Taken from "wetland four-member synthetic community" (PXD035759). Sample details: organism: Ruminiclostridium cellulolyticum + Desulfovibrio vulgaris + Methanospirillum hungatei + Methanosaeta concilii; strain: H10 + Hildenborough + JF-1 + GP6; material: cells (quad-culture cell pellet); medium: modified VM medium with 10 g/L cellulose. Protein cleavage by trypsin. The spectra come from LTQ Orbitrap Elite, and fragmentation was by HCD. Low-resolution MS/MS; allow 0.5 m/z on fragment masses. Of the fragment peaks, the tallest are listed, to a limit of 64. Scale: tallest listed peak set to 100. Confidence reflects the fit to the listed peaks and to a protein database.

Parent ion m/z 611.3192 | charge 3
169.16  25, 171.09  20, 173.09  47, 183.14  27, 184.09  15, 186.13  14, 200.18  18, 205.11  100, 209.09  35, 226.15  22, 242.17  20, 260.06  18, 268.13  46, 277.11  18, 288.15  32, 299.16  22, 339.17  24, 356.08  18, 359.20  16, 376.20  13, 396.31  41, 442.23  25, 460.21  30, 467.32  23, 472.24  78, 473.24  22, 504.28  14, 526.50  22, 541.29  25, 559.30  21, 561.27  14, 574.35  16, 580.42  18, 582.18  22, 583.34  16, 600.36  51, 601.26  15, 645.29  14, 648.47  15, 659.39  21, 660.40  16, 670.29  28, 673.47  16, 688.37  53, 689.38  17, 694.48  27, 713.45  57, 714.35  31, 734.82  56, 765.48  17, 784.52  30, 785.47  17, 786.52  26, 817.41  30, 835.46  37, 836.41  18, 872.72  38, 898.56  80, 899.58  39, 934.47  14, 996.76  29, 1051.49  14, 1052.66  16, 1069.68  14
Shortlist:
#1 TASEAVEFVNALKPAVAD (prob. 0.99)
Calculated monoisotopic mass: 1830.9363 Da; Intensity explained: 51%; Backbone bonds with an ion: 12 of 17; From protein: Multifunctional fusion protein (tpiA, B8I4U5); Specificity: one end was not made by the enzyme; Stretches of unproven order: T1-A2, E4-A5, P14-V16, A17-D18
Ions assigned: 205.11 is y2, 472.24 is y5, 600.36 is y6, 713.45 is y7, 784.52 is y8, 898.56 is y9, 173.09 is b2, 260.06 is b3, 460.21 is b5, 559.30 is b6, 688.37 is b7, 835.46 is b8, 934.47 is b9, 242.17 is b3-H2O, 442.23 is b5-H2O, 541.29 is b6-H2O, 670.29 is b7-H2O, 817.41 is b8-H2O, 473.24 is y5 M+1, 601.26 is y6 M+1, 689.38 is b7 M+1, 714.35 is y7 M+1, 785.47 is y8 M+1, 836.41 is b8 M+1, 899.58 is y9 M+1